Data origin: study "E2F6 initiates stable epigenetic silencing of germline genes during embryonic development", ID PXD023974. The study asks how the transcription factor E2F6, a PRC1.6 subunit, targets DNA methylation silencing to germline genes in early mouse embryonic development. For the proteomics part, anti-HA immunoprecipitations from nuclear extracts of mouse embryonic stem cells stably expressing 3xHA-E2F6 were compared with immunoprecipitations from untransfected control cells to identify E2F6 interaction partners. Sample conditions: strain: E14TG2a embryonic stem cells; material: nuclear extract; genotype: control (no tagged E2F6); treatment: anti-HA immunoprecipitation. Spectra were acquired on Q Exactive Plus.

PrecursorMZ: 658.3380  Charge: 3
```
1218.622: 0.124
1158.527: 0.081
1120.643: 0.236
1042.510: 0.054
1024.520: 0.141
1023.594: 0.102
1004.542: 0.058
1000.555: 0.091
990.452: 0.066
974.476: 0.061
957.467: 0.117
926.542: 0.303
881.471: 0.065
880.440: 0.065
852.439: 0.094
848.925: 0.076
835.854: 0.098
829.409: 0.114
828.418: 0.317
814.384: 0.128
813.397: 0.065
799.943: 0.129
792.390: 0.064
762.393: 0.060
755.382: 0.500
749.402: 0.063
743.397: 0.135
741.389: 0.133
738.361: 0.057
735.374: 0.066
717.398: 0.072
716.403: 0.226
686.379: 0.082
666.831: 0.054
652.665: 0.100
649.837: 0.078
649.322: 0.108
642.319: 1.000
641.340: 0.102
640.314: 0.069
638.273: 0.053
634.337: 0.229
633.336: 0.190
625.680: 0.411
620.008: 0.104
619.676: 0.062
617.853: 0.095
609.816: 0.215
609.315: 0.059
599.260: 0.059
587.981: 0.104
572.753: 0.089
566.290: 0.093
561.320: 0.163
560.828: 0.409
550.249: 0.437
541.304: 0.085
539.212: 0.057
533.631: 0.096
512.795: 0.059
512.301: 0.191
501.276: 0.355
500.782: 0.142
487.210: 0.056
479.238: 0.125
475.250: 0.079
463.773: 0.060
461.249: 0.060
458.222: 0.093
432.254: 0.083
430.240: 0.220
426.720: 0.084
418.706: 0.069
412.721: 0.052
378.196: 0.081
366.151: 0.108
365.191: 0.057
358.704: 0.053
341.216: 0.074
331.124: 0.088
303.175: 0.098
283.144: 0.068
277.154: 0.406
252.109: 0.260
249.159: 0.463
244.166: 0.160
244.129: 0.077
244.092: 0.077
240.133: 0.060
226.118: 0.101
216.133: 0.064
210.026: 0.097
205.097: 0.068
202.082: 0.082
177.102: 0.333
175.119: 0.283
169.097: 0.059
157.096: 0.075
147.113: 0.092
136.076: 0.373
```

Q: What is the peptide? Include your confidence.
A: LYINHNPPPLSKS[Phospho]KER
Est. probability: 98%

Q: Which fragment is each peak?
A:
  136.076 imm(Y)
  175.119 y1
  216.133 int. SK
  249.159 a2
  252.109 int. NH
  277.154 b2
  358.704 y6-H3PO4(2+)
  365.191 int. INH
  366.151 int. NHN
  378.196 b6(2+)
  426.720 b7(2+)
  432.254 y3
  463.773 y8-H3PO4(2+)
  475.250 b8(2+)
  479.238 int. INHN
  501.276 y4-H3PO4
  512.301 y9-H3PO4(2+)
  512.795 y9-H3PO4(2+) M+1
  560.828 y10-H3PO4(2+)
  561.320 y10-H3PO4(2+) M+1
  566.290 y14(3+)
  599.260 y4
  609.816 y10(2+)
  617.853 y11-H3PO4(2+)
  625.680 prec-H3PO4(3+)
  641.340 b5
  652.665 prec-NH3(3+)
  666.831 y11(2+)
  686.379 y12-H3PO4(2+)
  716.403 y6-H3PO4
  717.398 y6-H3PO4 M+1
  735.374 y12(2+)
  738.361 b6-NH3
  743.397 y13-H3PO4(2+)
  755.382 b6
  792.390 y13(2+)
  799.943 y14-H3PO4(2+)
  814.384 y6
  848.925 y14(2+)
  852.439 b7
  881.471 y15-H3PO4(2+)
  926.542 y8-H3PO4
  1023.594 y9-H3PO4
  1024.520 y8
  1120.643 y10-H3PO4
  1218.622 y10